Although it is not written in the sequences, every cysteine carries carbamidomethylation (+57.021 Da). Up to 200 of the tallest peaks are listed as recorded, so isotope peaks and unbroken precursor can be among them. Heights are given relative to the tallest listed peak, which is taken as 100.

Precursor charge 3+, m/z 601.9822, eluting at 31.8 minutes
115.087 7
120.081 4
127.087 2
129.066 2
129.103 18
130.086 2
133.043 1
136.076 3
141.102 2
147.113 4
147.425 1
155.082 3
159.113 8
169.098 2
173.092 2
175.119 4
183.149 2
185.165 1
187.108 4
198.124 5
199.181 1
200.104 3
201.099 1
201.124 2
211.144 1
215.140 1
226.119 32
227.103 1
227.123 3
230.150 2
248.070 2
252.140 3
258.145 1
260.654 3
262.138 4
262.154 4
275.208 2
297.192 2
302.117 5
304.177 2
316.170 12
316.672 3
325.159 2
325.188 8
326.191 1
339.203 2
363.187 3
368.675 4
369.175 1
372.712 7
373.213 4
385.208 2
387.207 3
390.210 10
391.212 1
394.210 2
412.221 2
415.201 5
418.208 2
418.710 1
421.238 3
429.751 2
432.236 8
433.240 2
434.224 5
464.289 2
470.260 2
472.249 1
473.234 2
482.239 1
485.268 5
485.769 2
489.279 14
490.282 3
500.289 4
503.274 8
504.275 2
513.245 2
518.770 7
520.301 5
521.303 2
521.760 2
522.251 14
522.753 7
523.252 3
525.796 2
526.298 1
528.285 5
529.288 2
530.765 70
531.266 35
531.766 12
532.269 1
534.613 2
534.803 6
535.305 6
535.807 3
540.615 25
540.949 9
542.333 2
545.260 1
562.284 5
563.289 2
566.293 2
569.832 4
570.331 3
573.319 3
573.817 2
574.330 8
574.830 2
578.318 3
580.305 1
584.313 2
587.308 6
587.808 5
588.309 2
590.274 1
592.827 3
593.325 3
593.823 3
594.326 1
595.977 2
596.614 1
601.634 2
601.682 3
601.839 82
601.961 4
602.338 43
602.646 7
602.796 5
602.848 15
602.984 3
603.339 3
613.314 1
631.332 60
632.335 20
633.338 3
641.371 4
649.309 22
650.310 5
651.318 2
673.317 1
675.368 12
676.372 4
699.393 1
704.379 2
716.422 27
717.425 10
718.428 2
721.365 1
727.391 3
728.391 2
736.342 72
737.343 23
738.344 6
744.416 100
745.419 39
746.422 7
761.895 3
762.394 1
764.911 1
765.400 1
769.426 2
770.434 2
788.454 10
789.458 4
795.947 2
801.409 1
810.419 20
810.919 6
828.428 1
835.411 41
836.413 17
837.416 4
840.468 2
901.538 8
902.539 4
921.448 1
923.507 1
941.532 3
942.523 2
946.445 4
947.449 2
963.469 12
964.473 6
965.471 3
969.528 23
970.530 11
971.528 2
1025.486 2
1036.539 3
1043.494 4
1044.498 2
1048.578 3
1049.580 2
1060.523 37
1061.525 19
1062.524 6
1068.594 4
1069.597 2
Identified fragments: 120.081 F immonium, 133.043 C(cam) immonium, 159.113 int(VS-CO), 169.098 int(VS-H2O), 175.119 y1+, 183.149 int(LP-CO), 187.108 int(VS), 198.124 int(PQ-CO), 200.104 int(QA), 211.144 int(LP), 226.119 int(PQ), 227.123 int(PQ) iso1, 248.070 int(SC), 252.140 b4++, 262.154 y2+, 304.177 b2+, 316.170 b5++, 316.672 b5++ iso1, 325.159 y5++, 325.188 int(PQV), 326.191 int(PQV) iso1, 339.203 int(QLP), 368.675 y6++, 369.175 y6++ iso1, 372.712 b6++, 373.213 b6++ iso1, 390.210 y3+, 391.212 y3+ iso1, 412.221 int(PQVS), 418.208 y7++, 418.710 y7++ iso1, 421.238 b7++, 432.236 b3+, 433.240 b3+ iso1, 472.249 y4-NH3+, 473.234 y8-H2O++, 482.239 y8++, 485.268 b8++, 485.769 b8++ iso1, 489.279 y4+, 490.282 y4+ iso1, 503.274 b4+, 504.275 b4+ iso1, 521.760 y9-H2O++, 522.251 y9-NH3++, 522.753 y9-NH3++ iso1, 523.252 y9-NH3++ iso2, 525.796 b9-H2O++, 526.298 b9-H2O++ iso1, 530.765 y9++, 531.266 y9++ iso1, 531.766 y9++ iso2, 532.269 y9++ iso3, 534.803 b9++, 535.305 b9++ iso1, 535.807 b9++ iso2, 578.318 b10++, 587.308 y10++, 587.808 y10++ iso1, 588.309 y10++ iso2, 595.977 prec-H2O+++, 603.339 a5+, 631.332 b5+, 632.335 b5+ iso1, 633.338 b5+ iso2, 649.309 y5+, 650.310 y5+ iso1, 651.318 y5+ iso2, 716.422 a6+, 717.425 a6+ iso1, 718.428 a6+ iso2, 727.391 b6-NH3+, 728.391 b6-NH3+ iso1, 736.342 y6+, 737.343 y6+ iso1, 738.344 y6+ iso2, 744.416 b6+, 745.419 b6+ iso1, 746.422 b6+ iso2, 835.411 y7+, 836.413 y7+ iso1, 837.416 y7+ iso2, 941.532 a8+, 946.445 y8-NH3+, 947.449 y8-NH3+ iso1, 963.469 y8+, 964.473 y8+ iso1, 965.471 y8+ iso2, 969.528 b8+, 970.530 b8+ iso1, 971.528 b8+ iso2, 1043.494 y9-NH3+, 1044.498 y9-NH3+ iso1, 1060.523 y9+, 1061.525 y9+ iso1, 1062.524 y9+ iso2, 1068.594 b9+, 1069.597 b9+ iso1
Top hit: RFQAQLPQVSCVQSR [0.99]
Formula: C76H126N26O23S
Precursor mass error: +2.1 ppm
Intensity explained: 67%
Bonds covered: 13 of 14
Neutral mass: 1802.925 Da
Residues whose order the peaks leave open: R1-F2

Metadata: Which fragmentation method? HCD. Material: synthetic peptides.